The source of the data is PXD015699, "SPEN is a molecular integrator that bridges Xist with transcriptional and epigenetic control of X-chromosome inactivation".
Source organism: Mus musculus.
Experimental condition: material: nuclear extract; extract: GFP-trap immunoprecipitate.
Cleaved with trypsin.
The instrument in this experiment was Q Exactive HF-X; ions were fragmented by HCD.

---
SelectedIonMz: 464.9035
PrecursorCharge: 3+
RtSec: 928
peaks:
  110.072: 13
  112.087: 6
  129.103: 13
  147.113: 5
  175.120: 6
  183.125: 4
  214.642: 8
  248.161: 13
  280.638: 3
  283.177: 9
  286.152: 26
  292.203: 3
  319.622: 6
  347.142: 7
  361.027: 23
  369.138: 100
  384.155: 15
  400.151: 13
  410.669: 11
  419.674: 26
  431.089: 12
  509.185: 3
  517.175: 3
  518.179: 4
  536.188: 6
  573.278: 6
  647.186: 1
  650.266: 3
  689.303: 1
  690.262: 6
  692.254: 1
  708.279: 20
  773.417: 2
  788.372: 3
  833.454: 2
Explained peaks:
ion	m/z
y1	147.113
y2	248.161
b2	286.152
b4²⁺	280.638
b6	788.372
b9²⁺	573.278
y1-H2O	129.103
H immonium	110.072
R-NH3 immonium	112.087
Peptide: REHHEVKNDTK (confidence 0.99)
Modifications: none | Calculated monoisotopic mass: 1391.6906 Da | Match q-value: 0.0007 | Order not fixed by the main ion series: R1-E2, E5-V6, K7-D9